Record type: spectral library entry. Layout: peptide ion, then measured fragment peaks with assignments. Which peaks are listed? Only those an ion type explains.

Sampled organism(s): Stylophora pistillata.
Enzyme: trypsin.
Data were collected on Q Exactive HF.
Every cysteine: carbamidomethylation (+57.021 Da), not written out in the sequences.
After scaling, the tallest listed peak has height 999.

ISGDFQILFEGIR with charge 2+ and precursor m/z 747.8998
101.071	119	imm Q
120.081	999	imm F
158.092	135	y1-NH3
173.128	222	a2
175.119	693	y1
183.112	141	b2-H2O
201.123	374	b2
233.165	158	int. LF-CO
240.133	105	b3-H2O
242.149	113	int. QI
261.159	104	int. LF
448.181	106	int. GDFQ
474.267	209	y4
621.332	310	y5
648.295	126	b6
734.422	601	y6
847.500	326	y7
958.537	146	y8-NH3
975.563	587	y8
1122.626	127	y9
1189.601	115	b11-H2O
1294.659	198	y11
1381.693	224	y12
P(correct): 0.99